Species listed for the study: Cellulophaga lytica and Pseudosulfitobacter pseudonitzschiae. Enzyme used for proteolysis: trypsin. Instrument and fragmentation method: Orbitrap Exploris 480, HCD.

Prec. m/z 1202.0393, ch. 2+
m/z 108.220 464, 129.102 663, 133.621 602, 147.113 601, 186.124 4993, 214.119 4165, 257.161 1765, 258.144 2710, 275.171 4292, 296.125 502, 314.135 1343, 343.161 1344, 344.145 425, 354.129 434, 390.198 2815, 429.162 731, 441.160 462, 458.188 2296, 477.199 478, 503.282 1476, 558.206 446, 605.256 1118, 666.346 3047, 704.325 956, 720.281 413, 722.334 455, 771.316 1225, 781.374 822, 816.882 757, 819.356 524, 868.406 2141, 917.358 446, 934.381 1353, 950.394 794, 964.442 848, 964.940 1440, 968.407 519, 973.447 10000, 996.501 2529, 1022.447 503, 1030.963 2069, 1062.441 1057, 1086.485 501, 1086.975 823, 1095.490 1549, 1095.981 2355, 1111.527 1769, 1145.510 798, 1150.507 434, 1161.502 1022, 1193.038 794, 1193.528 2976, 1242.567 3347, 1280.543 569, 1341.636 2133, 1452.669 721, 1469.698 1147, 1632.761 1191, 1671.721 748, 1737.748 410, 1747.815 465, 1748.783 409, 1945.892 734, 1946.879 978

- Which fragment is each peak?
  147.113 is y1 +K | 275.171 is y2 +Q | 390.198 is y3 +D | 503.282 is y4 +L | 666.346 is y5 +Y | 781.374 is y6 +D | 868.406 is y7 +S | 996.501 is y8 +K | 1111.527 is y9 +D | 1242.567 is y10 +M | 1341.636 is y11 +V | 1469.698 is y12 +Q | 1632.761 is y13 +Y | 816.882 is y13^2 | 1945.892 is y16 +PTD | 973.447 is y16^2 | 1030.963 is y17^2 +D | 1095.490 is y18^2 +E | 214.119 is b2 +NV | 343.161 is b3 +E | 458.188 is b4 +D | 771.316 is b7 +PTD | 934.381 is b8 +Y | 1062.441 is b9 +Q | 1161.502 is b10 +V | 129.102 is y1-18 | 257.161 is y2-18 | 258.144 is y2-17 | 1452.669 is y12-17 | 964.442 is y16-18^2 | 964.940 is y16-17^2 | 1022.447 is y17-17^2 | 1086.485 is y18-18^2 | 1086.975 is y18-17^2 | 441.160 is b4-17 | 917.358 is b8-17 | 186.124 is a2 | 1193.038 is prec-18^2 | 1193.528 is prec-17^2 | 296.125 is internal DPT-18 | 314.135 is internal DPT | 344.145 is internal VED | 429.162 is internal DPTD | 477.199 is internal PTDY | 605.256 is internal PTDYQ | 704.325 is internal PTDYQV | 1946.879 is y16 isotope

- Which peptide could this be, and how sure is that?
  NVEDPTDYQVMDKSDYLDQK - high